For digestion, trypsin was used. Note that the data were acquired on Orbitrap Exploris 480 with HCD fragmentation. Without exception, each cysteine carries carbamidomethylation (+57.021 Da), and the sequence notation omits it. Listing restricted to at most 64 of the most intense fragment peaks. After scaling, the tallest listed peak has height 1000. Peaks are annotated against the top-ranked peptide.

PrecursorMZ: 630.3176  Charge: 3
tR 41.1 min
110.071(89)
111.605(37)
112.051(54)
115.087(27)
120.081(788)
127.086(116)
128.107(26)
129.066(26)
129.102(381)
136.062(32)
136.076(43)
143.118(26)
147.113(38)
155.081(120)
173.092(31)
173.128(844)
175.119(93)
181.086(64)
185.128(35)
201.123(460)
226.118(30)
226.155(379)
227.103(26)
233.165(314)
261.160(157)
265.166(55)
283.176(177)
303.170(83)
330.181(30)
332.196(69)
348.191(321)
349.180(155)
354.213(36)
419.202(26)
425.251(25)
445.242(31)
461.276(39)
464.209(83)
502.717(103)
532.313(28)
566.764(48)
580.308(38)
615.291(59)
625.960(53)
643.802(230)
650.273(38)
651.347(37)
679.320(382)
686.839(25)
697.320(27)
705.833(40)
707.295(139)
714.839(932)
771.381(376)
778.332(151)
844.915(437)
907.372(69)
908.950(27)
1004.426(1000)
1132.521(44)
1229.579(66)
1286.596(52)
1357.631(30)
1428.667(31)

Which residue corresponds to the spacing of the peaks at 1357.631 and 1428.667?
With a residue mass of 71.037, alanine (A) matches the gap of 71.036.

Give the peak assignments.
- 175.119: y1
- 349.180: y3
- 464.209: y4
- 650.273: y6
- 707.295: y7
- 778.332: y8
- 907.372: y9
- 1004.426: y10
- 502.717: y10^2
- 1132.521: y11
- 566.764: y11^2
- 1229.579: y12
- 615.291: y12^2
- 1286.596: y13
- 643.802: y13^2
- 1357.631: y14
- 679.320: y14^2
- 1428.667: y15
- 714.839: y15^2
- 771.381: y16^2
- 844.915: y17^2
- 201.123: b2
- 348.191: b3
- 461.276: b4
- 532.313: b5
- 705.833: y15-H2O^2
- 330.181: b3-H2O
- 173.128: a2
- 127.086: int. GP-CO
- 129.066: int. AG
- 155.081: int. GP
- 185.128: int. IA
- 226.118: int. AGP
- 226.155: int. PK
- 227.103: int. PE
- 233.165: int. LF-CO
- 261.160: int. LF
- 283.176: int. GPK
- 332.196: int. FIA
- 354.213: int. AGPK
- 580.308: int. PKPEAG
- 120.081: Imm-F

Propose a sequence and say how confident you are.
SLFIAAGPKPEAGGEDSSR
P(correct): 99%

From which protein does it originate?
Uncharacterized protein (HID58_073154, A0ABQ7Z6F8, Brassica napus), residues 434 to 452 (not unique: other genes encoding it, 2).

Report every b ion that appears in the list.
b2, b3, b4 and b5.

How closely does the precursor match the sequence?
Using the theoretical m/z of 630.3182, one obtains an error of -0.9 ppm.

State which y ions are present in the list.
y1, y3, y4, y6, y7, y8, y9, y10, y11, y12, y13, y14, y15, y16 and y17.